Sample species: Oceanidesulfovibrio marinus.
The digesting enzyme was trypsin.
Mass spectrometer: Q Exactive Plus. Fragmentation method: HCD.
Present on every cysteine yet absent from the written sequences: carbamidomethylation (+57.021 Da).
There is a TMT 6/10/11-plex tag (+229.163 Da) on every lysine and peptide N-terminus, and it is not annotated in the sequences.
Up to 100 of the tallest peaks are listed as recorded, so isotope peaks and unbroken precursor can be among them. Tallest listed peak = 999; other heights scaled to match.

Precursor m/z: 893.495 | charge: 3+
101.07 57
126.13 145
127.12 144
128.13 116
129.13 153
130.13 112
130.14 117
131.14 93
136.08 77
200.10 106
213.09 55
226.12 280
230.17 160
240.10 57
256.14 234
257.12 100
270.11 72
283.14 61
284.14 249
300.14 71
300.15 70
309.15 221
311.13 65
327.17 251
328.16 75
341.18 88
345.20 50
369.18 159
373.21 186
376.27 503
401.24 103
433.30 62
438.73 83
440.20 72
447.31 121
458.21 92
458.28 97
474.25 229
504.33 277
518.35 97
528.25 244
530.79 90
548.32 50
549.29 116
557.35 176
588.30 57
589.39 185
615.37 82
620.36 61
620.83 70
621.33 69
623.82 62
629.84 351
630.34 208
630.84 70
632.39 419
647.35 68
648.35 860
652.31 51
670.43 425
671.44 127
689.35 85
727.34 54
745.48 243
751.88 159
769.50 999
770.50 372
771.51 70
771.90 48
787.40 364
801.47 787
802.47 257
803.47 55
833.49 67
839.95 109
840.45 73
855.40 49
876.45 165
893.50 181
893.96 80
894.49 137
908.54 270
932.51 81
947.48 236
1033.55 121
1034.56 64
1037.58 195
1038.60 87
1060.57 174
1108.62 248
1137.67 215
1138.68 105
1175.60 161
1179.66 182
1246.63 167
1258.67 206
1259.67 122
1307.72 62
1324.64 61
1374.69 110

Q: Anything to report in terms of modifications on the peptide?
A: Yes, report deamidation on N7.

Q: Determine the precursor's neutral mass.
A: M = (m/z − 1.00728) × 3 = 2677.463 Da.

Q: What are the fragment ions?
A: 376.27 [y1] | 447.31 [y2] | 518.35 [y3] | 589.39 [y4] | 801.47 [y6] | 401.24 [y6^2+] | 932.51 [y7] | 1033.55 [y8] | 1258.67 [y10] | 629.84 [y10^2+] | 458.28 [b2] | 557.35 [b3] | 670.43 [b4] | 769.50 [b5] | 1038.60 [b8] | 1137.67 [b9] | 620.83 [y10-H2O^2+] | 270.11 [internal PN(+0.98)G] | 309.15 [internal PQT-H2O] | 327.17 [internal PQT] | 369.18 [internal VPN(+0.98)G] | 458.21 [internal PQTM] | 652.31 [internal PN(+0.98)GVPW] | 101.07 [imm(Q)] | 230.17 [tag ion] | 126.13 [tag reporter] | 127.12 [tag reporter] | 128.13 [tag reporter] | 129.13 [tag reporter] | 130.13 [tag reporter] | 130.14 [tag reporter] | 131.14 [tag reporter] | 621.33 [y10-H2O^2+ isotope] | 630.34 [y10^2+ isotope] | 630.84 [y10^2+ 2nd isotope] | 671.44 [b4 isotope] | 770.50 [b5 isotope] | 771.51 [b5 2nd isotope] | 802.47 [y6 isotope] | 803.47 [y6 2nd isotope] | 1034.56 [y8 isotope] | 1138.68 [b9 isotope] | 1259.67 [y10 isotope]

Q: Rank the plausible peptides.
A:
1. EVVLVPN(+0.98)GVPWPQTMPDAAAK, 98%

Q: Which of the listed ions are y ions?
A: y1, y2, y3, y4, y6, y7, y8 and y10.